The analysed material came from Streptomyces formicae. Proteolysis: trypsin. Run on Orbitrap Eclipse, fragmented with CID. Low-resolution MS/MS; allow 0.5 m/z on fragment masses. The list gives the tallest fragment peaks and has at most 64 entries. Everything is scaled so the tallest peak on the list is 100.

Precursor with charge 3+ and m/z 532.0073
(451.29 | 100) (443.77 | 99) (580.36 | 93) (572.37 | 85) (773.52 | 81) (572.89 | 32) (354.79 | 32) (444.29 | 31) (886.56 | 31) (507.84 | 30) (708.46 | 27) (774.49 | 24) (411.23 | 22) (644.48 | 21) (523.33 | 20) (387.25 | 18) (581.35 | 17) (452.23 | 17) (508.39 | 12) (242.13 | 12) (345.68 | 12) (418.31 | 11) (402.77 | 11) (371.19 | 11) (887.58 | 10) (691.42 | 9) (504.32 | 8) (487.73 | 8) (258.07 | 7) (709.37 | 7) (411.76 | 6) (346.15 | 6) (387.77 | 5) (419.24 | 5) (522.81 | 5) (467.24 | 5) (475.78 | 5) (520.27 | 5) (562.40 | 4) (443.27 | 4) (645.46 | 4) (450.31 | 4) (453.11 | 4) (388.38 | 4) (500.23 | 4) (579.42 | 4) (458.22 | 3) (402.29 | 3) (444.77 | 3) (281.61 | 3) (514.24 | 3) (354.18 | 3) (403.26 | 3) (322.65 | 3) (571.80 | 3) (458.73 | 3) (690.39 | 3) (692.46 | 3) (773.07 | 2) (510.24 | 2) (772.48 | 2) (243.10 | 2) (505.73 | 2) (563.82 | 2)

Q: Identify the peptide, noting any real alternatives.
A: (tmtpro)-LLIELQEK(tmtpro) - 99%

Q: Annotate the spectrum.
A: y1+ +K(tmtpro) 451.29; y2+ +E 580.36; y3+ +Q 708.46; y3++ 354.79; y4++ +L 411.23; y5++ +E 475.78; b1+ +(tmtpro)-L 418.31; b3+ +LI 644.48; b4+ +E 773.52; b4++ 387.25; b5+ +L 886.56; b5++ 443.77; b6++ +Q 507.84; b7++ +E 572.37; y2-H2O+ 562.40; y3-H2O+ 690.39; y3-NH3+ 691.42; y6-H2O++ 523.33; y1+ M+1 452.23; y2+ M+1 581.35; b3+ M+1 645.46; y3-NH3+ M+1 692.46; y3+ M+1 709.37; b4+ M+1 774.49; b5+ M+1 887.58